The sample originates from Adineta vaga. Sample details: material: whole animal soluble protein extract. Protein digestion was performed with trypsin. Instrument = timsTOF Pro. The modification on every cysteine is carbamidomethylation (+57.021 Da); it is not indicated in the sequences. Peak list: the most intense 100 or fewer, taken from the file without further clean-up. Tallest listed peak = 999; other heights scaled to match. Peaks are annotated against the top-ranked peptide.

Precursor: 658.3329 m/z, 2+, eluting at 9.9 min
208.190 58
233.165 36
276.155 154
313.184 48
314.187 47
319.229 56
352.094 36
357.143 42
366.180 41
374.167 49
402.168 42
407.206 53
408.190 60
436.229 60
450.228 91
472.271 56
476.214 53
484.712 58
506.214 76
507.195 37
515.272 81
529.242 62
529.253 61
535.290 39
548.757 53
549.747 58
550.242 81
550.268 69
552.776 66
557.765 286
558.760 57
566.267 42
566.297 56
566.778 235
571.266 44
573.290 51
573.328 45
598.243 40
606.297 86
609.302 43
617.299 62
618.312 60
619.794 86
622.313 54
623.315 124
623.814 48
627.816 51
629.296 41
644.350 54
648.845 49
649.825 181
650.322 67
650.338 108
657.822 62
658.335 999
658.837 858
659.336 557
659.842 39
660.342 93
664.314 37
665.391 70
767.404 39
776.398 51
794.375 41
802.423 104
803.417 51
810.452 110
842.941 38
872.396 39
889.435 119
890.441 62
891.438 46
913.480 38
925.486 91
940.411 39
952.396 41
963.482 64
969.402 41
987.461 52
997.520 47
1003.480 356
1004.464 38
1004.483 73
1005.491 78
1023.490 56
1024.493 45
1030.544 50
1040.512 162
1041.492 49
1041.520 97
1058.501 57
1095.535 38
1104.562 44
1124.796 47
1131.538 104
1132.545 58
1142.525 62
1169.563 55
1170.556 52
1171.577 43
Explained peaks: 276.155 -> y2 +EK, 506.214 -> y4 +DD, 889.435 -> y7 +NLR, 1003.480 -> y8 +N, 1131.538 -> y9 +Q, 566.267 -> y9 2+, 313.184 -> b3 +AIQ, 810.452 -> b7, 925.486 -> b8 +D, 1040.512 -> b9 +D, 1169.563 -> b10 +E, 872.396 -> y7-NH3, 557.765 -> y9-NH3 2+, 1023.490 -> b9-NH3, 649.825 -> precursor-NH3 2+, 658.335 -> precursor 2+, 650.322 -> precursor-NH3 2+ isotope, 658.837 -> precursor 2+ isotope, 659.336 -> precursor 2+ 2nd isotope, 659.842 -> precursor 2+ 3rd isotope, 890.441 -> y7 isotope, 891.438 -> y7 2nd isotope, 1004.483 -> y8 isotope, 1005.491 -> y8 2nd isotope, 1024.493 -> b9-NH3 isotope, 1041.520 -> b9 isotope, 1132.545 -> y9 isotope, 1170.556 -> b10 isotope
Best candidate: AIQNNLRDDEK
How sure: 99%
Modified residues: none
Precursor error: -1.2 ppm
Matched intensity: 54%
Bond coverage: 7 of 10
Observed mass: 1314.651 Da